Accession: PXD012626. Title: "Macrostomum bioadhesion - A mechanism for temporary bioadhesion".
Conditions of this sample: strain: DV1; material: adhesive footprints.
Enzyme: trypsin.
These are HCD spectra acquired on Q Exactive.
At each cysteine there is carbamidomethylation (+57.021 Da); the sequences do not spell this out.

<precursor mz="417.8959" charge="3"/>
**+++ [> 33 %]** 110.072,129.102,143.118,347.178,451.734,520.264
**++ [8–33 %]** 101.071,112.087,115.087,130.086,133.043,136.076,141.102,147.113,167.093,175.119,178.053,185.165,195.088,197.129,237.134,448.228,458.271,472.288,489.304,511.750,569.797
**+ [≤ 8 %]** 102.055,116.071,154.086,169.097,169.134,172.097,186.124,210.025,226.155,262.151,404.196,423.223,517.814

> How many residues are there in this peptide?
The peptide has 11 residues.

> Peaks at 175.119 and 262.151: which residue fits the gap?
Subtraction gives 87.032, which matches the residue mass of serine (S) (87.032).

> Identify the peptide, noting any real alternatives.
LVHGACRPVSR
Conf.: 0.99

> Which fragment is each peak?
imm. H (110.072); y8++ (451.734); y9++ (520.264); y9+++ (347.178); y1 (175.119); a2 (185.165); imm. C(cam) (133.043); y4 (458.271); imm. R-NH3 (112.087); int. HG-CO (167.093); int. VH (237.134); int. PV (197.129); int. HG (195.088); y9-NH3++ (511.750); y10++ (569.797); int. PV-CO (169.134); y7++ (423.223); y2 (262.151)